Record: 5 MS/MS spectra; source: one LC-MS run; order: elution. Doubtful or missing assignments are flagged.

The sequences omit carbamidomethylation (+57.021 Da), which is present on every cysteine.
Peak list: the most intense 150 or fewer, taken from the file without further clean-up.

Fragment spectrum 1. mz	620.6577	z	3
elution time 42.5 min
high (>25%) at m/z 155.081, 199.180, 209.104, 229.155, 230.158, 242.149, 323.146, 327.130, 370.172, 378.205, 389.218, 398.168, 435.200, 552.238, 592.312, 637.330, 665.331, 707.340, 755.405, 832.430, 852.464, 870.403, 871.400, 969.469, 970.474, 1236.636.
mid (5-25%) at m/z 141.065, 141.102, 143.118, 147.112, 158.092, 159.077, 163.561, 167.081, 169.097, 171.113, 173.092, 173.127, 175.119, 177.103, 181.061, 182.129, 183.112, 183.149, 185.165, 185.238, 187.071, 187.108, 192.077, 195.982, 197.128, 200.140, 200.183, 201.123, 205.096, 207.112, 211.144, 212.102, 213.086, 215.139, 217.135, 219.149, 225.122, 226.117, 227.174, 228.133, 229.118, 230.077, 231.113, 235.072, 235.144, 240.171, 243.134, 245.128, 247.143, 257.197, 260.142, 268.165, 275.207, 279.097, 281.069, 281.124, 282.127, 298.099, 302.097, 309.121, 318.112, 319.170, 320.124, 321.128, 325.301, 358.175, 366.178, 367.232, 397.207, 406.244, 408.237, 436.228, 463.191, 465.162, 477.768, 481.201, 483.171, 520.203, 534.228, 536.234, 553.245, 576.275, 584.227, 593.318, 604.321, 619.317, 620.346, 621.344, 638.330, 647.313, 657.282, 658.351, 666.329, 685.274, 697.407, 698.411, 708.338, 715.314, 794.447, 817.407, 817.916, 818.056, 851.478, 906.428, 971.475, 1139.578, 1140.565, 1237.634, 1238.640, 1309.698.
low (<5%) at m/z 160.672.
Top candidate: LLPGGDAPGIVYDGEMKK
Probability: 0.99
Theoretical neutral mass: 1858.9499 Da
Error: +0.7 ppm
Protein: protein disulfide-isomerase (MMYC01_202408, A0A175W890)
Marked peaks: y1 at 147.112 | y2 at 275.207 | y3 at 406.244 | y5 at 592.312 | y6 at 707.340 | y7 at 870.403 | y8 at 969.469 | y10 at 1139.578 | y11 at 1236.636 | y16(2+) at 817.407 | b2 at 227.174 | y2-H2O at 257.197 | y3-NH3 at 389.218 | a2 at 199.180 | int PGG at 212.102 | int APG at 226.117 | int GGD at 230.077 | int LPG at 268.165 | int DGE at 302.097 | int GEM at 318.112 | int PGGD at 327.130 | int PGIV at 367.232 | int PGGDA at 398.168 | int YDGE at 465.162 | a2 M+1 at 200.183 | y5 M+1 at 593.318 | y6 M+1 at 708.338 | y16(2+) M+1 at 817.916 | y7 M+1 at 871.400 | y8 M+1 at 970.474 | y8 M+2 at 971.475 | y11 M+1 at 1237.634 | y11 M+2 at 1238.640

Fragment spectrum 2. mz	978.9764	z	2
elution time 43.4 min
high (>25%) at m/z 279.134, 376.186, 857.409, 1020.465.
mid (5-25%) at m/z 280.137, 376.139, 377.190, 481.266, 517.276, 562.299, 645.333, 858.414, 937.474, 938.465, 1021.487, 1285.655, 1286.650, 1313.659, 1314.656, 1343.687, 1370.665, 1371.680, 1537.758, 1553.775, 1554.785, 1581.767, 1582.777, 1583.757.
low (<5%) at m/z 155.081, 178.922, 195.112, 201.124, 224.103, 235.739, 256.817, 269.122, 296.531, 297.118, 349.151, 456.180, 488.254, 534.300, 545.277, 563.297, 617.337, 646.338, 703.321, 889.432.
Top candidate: GSSTVGRPDYPPVGPNPPY
Probability: 0.90
Theoretical neutral mass: 1955.9377 Da
Error: +0.3 ppm
Protein: Peroxisomal membrane protein PMP22 (MMYC01_203325, A0A175W846)
Marked peaks: y2 at 279.134 | y3 at 376.186 | y9 at 937.474 | b7 at 645.333 | b9 at 857.409 | b10 at 1020.465 | b13 at 1313.659 | b14 at 1370.665 | b16 at 1581.767 | a7 at 617.337 | a13 at 1285.655 | a16 at 1553.775 | int GP at 155.081 | int PP at 195.112 | int TV at 201.124 | int GPN at 269.122 | int PPVGPN at 562.299 | y2 M+1 at 280.137 | y3 M+1 at 377.190 | int PPVGPN M+1 at 563.297 | b7 M+1 at 646.338 | b9 M+1 at 858.414 | a13 M+1 at 1286.650 | b13 M+1 at 1314.656 | b14 M+1 at 1371.680 | a16 M+1 at 1554.785 | b16 M+1 at 1582.777

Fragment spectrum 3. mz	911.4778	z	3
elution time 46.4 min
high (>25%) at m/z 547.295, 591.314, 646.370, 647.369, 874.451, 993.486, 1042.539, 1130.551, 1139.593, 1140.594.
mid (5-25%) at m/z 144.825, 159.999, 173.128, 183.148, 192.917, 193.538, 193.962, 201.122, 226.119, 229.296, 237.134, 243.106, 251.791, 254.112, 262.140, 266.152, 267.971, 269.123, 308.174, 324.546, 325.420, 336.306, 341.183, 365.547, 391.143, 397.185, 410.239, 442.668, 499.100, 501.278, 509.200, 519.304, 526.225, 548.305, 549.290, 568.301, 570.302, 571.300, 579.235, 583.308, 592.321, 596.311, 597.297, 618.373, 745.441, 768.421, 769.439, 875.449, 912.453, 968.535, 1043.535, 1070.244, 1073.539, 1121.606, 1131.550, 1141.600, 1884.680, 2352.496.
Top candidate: ISPDKVQSLPGNQEVPPAPIDSSIDK selected as M+1
Probability: 0.90
Theoretical neutral mass: 2730.4076 Da
Protein: Inorganic pyrophosphatase (MMYC01_205040, A0A175W3S0)
Marked peaks: y2 at 262.140 | y5 at 549.290 | y8 at 874.451 | y10 at 1042.539 | y11 at 1139.593 | y11(2+) at 570.302 | b2 at 201.122 | b7 at 768.421 | b9 at 968.535 | a2 at 173.128 | int PPA at 266.152 | int PGN at 269.123 | int PDK at 341.183 | int PGNQ at 397.185 | int PGNQE at 526.225 | int PPAPID at 591.314 | int PPAPID M+1 at 592.321 | y8 M+1 at 875.449 | y10 M+1 at 1043.535 | y11 M+1 at 1140.594 | y11 M+2 at 1141.600

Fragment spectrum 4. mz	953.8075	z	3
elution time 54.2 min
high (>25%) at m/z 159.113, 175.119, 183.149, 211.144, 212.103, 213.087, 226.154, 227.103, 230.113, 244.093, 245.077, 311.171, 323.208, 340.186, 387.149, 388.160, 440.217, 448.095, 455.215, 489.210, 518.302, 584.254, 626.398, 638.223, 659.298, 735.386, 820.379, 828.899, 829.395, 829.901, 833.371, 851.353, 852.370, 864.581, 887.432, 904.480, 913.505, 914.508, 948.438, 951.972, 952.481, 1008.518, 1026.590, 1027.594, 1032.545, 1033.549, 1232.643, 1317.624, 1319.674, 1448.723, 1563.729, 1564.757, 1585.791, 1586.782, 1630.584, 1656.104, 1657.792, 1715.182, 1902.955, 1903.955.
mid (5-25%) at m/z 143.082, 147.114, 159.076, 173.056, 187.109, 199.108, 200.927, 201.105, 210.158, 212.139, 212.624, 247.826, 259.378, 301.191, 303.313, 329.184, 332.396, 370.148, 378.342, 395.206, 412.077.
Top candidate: SYHTTFN[Deamidated]PPKVPMTDDITGEPLIQR selected as M+1
Probability: 0.55
Other candidates: SYHTTFNPPKVPMTDDITGEPLIQR selected as M+2 - 0.35
Protein: Adenylate kinase (ADK1, A0A175WAX1)
Marked peaks for the leading candidate: y1 at 175.119 | y5 at 626.398 | y8 at 913.505 | y9 at 1026.590 | y14 at 1585.791 | b3 at 388.160 | b4 at 489.210 | b3-H2O at 370.148 | y8 M+1 at 914.508 | y9 M+1 at 1027.594 | y14 M+1 at 1586.782
Looks chimeric with: AASVEAADELPEIDESTVQGLSESQRK, charge 3, m/z 953.80; its peaks: b2 at 143.082 | y1 at 147.114 | b3 at 230.113 | b4 at 329.184 | y4 at 518.302 | y8 at 904.480 | y9 at 1032.545 | y13 at 1448.723

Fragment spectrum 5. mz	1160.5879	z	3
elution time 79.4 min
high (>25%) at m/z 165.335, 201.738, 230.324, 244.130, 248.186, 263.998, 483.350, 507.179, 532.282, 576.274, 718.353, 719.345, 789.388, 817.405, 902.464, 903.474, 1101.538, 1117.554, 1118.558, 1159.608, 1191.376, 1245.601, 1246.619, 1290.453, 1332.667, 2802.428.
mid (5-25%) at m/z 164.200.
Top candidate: FVPPYDHPDIVLGQGTAALELQSQLAADTAAGGR selected as M+1
Probability: 0.30
Other candidates: FVPPYDHPDIVLGQ[Deamidated]GTAALELQSQLAADTAAGGR - 0.20; FVPPYDHPDIVLGQGTAALELQ[Deamidated]SQLAADTAAGGR - 0.10; something else - 0.40
Marked peaks for the leading candidate: y6 at 532.282 | y8 at 718.353 | y9 at 789.388 | y10 at 902.464 | y12 at 1117.554 | y13 at 1245.601 | b6 at 719.345 | int TAA at 244.130 | y10 M+1 at 903.474 | y12 M+1 at 1118.558

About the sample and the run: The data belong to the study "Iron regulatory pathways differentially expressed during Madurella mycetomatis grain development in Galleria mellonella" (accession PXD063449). The material is from Madurella mycetomatis. Protease used: trypsin. Note that the data were acquired on Q Exactive with HCD fragmentation.